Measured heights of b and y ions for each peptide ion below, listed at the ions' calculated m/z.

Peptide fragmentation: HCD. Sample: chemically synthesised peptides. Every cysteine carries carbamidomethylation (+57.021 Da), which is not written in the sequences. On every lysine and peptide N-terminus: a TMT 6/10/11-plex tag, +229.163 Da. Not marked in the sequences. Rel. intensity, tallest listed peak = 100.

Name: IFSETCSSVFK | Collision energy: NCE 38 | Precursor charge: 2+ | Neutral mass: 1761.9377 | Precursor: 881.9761
M/Z          Height       annotation
--------------------------------------
343.25       100.00       b1
376.28       73.00        y1
490.32       39.99        b2
523.34       70.02        y2
577.35       23.00        b3
622.41       22.00        y3
706.40       34.01        b4
709.44       21.00        y4
796.48       20.00        y5
807.45       20.00        b5
956.51       20.00        y6
967.48       15.00        b6
1054.51      11.00        b7
1057.55      22.00        y7
1141.54      16.00        b8
1186.60      6.00         y8
1240.61      11.00        b9
1273.63      15.00        y9
1387.68      7.00         b10
1420.70      17.00        y10

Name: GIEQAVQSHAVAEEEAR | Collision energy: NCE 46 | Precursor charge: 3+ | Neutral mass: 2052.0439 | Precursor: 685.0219
M/Z          Height       annotation
--------------------------------------
175.12       43.99        y1
188.10       2.00         y3 2+
246.16       52.98        y2
287.19       27.00        b1
375.20       14.00        y3
400.28       47.00        b2
504.24       14.00        y4
506.25       4.00         y9 2+
529.32       85.99        b3
590.32       1.00         b9 2+
625.84       2.00         b10 2+
633.28       5.00         y5
657.38       100.00       b4
704.32       15.00        y6
728.41       74.02        b5
803.39       17.00        y7
827.48       20.00        b6
874.43       20.00        y8
955.54       9.00         b7
1011.49      4.00         y9
1042.57      4.00         b8
1098.52      4.00         y10
1226.58      2.00         y11

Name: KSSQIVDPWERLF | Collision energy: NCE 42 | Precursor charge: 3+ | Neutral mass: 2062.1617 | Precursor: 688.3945
M/Z          Height       annotation
--------------------------------------
166.09       6.00         y1
279.17       4.00         y2
294.22       5.00         b1 2+
337.73       5.00         b2 2+
381.25       20.00        b3 2+
424.23       2.00         y6 2+
435.27       17.00        y3
445.28       75.00        b4 2+
501.82       28.00        b5 2+
551.36       12.00        b6 2+
564.31       6.00         y4
587.43       6.00         b1
608.87       58.98        b7 2+
657.40       4.00         b8 2+
674.46       2.00         b2
750.39       5.00         y5
761.49       3.00         b3
814.96       2.00         b10 2+
847.45       100.00       y6
889.55       8.00         b4
962.47       2.00         y7
1002.63      3.00         b5
1101.70      1.00         b6
1216.73      3.00         b7
1476.75      1.00         y12

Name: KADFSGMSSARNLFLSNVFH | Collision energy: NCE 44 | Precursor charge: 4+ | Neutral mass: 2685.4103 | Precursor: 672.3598
M/Z          Height       annotation
--------------------------------------
156.08       100.00       y1
294.22       4.00         b1 2+
303.15       11.00        y2
329.74       1.00         b2 2+
387.25       34.01        b3 2+
402.21       1.00         y3
460.78       3.00         b4 2+
504.30       4.00         b5 2+
532.81       9.00         b6 2+
532.96       4.00         b11 3+
570.97       7.00         b12 3+
587.43       4.00         b1
598.33       4.00         b7 2+
608.67       7.00         b13 3+
641.85       3.00         b8 2+
657.69       13.00        b14 3+
685.36       3.00         b9 2+
695.38       7.00         b15 3+
720.88       2.00         b10 2+
724.39       5.00         b16 3+
762.41       5.00         b17 3+
773.49       6.00         b3
855.95       1.00         b12 2+
912.50       3.00         b13 2+
986.03       6.00         b14 2+
1086.09      1.00         b16 2+
1143.11      3.00         b17 2+

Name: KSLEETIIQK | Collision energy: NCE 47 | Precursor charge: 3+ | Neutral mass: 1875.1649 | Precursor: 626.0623
M/Z          Height       annotation
--------------------------------------
294.22       15.00        b1 2+
337.73       38.99        b2 2+
376.28       91.02        y1
394.28       28.00        b3 2+
458.80       79.00        b4 2+
504.33       79.98        y2
523.32       100.00       b5 2+
573.84       54.00        b6 2+
587.43       21.00        b1
617.42       50.98        y3
674.46       12.00        b2
730.50       9.00         y4
787.54       8.00         b3
831.55       5.00         y5
916.59       13.00        b4
960.59       4.00         y6
1045.63      18.01        b5
1089.64      1.00         y7
1146.68      12.00        b6
1259.76      2.00         b7

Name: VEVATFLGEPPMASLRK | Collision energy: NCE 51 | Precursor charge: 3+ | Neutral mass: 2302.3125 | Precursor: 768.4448
M/Z          Height       annotation
--------------------------------------
329.24       37.01        b1
376.28       27.00        y1
458.28       100.00       b2
516.32       8.00         y7 2+
532.38       2.00         y2
557.35       58.98        b3
564.84       5.00         y8 2+
628.39       58.01        b4
645.46       2.00         y3
729.43       46.00        b5
732.49       3.00         y4
803.53       3.00         y5
876.50       13.00        b6
934.57       3.00         y6
989.59       3.00         b7
1031.62      12.00        y7
1046.61      3.00         b8
1128.68      17.00        y8
1314.74      3.00         y10